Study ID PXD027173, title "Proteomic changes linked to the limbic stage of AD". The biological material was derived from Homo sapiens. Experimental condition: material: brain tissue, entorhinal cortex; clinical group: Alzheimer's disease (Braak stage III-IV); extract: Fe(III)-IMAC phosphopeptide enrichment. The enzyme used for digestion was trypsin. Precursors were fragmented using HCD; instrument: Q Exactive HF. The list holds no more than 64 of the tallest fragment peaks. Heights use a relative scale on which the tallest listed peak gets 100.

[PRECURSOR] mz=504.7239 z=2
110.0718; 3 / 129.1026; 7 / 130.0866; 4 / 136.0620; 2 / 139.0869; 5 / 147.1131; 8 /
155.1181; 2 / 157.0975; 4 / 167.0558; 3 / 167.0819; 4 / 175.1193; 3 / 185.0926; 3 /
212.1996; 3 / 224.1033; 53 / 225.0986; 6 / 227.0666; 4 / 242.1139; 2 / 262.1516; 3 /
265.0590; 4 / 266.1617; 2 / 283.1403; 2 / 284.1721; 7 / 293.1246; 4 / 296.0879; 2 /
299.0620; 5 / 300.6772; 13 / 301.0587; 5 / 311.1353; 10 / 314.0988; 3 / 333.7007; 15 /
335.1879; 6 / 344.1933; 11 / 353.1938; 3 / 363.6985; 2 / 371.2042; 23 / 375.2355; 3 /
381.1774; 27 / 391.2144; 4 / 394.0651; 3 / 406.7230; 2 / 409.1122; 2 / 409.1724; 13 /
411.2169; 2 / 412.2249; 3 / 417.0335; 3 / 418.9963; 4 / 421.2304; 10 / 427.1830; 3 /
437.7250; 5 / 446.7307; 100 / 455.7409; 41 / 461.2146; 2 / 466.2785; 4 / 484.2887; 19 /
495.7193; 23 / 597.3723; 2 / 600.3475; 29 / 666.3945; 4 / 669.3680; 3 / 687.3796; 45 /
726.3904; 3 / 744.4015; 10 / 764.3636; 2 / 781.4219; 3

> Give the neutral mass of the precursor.
Take the m/z, subtract 1.00728, multiply what remains by 2, and you get 1007.433 Da.

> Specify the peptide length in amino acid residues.
It has 8 residues.

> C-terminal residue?
K, that is, lysine.

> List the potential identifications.
EDS[+79.9663]LLSHK, 0.99

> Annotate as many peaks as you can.
147.11: y1, 284.17: y2, 371.20: y3, 484.29: y4, 597.37: y5, 129.10: y1-H2O, 130.09: y1-NH3, 266.16: y2-H2O, 353.19: y3-H2O, 466.28: y4-H2O, 666.39: y6-H3PO4, 333.70: y6-H3PO4++, 781.42: y7-H3PO4, 391.21: y7-H3PO4++, 227.07: b2-H2O, 314.10: b3-H3PO4, 394.07: b3-H2O, 427.18: b4-H3PO4, 495.72: precursor-H2O++, 110.07: imm(H)